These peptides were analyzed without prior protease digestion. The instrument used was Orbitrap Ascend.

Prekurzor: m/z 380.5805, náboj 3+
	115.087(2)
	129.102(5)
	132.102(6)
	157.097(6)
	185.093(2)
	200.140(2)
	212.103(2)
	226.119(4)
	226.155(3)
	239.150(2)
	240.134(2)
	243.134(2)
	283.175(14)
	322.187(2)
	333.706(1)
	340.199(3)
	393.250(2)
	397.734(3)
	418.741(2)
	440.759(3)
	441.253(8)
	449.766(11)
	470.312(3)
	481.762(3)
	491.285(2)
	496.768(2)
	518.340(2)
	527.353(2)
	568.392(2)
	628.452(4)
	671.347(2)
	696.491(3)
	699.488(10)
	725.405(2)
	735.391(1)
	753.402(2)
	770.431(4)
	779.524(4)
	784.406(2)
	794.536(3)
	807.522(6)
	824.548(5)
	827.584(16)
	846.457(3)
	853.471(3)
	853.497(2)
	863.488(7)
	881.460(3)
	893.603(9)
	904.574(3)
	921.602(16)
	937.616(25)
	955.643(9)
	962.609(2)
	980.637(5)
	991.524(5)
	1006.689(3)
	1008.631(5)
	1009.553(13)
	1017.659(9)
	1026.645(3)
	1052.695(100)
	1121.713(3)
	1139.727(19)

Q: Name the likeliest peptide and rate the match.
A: SPQKAKRIVL
Match confidence: confident

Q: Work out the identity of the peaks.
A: y1 132.10, a2 157.10, b2 185.09, int(KA) 200.14, int(PQ) 226.12, y9-17^2 518.34, y5 628.45, y6 699.49, y7 827.58, y8 955.64, a9 980.64, b9 1008.63, y9 1052.70, precursor 1139.73

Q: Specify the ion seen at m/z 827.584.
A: m/z 827.584 = y7; the last 7 residues (KAKRIVL), charge 1+.